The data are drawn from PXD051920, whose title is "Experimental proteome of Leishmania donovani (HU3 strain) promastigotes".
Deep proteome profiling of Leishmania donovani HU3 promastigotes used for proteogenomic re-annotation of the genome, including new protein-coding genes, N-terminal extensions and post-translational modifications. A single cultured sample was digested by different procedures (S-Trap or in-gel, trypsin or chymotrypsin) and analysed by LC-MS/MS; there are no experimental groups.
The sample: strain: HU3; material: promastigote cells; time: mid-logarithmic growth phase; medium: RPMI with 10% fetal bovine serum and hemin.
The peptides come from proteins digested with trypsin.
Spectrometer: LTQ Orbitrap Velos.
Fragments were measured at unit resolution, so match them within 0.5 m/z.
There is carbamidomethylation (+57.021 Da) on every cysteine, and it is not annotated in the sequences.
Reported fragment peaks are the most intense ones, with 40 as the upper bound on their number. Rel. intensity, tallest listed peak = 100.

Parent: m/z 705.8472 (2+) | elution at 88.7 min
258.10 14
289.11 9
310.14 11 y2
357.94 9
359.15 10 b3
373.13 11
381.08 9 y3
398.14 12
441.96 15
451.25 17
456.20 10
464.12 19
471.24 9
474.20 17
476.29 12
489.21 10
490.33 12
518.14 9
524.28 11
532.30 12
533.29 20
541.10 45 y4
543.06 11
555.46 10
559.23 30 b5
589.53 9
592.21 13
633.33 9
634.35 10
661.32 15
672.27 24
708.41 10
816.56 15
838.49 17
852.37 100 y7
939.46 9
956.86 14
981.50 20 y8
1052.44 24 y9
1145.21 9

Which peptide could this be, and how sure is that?
VMQAEPTLCAYK
Certainty: 0.99

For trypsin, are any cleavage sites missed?
Zero missed sites.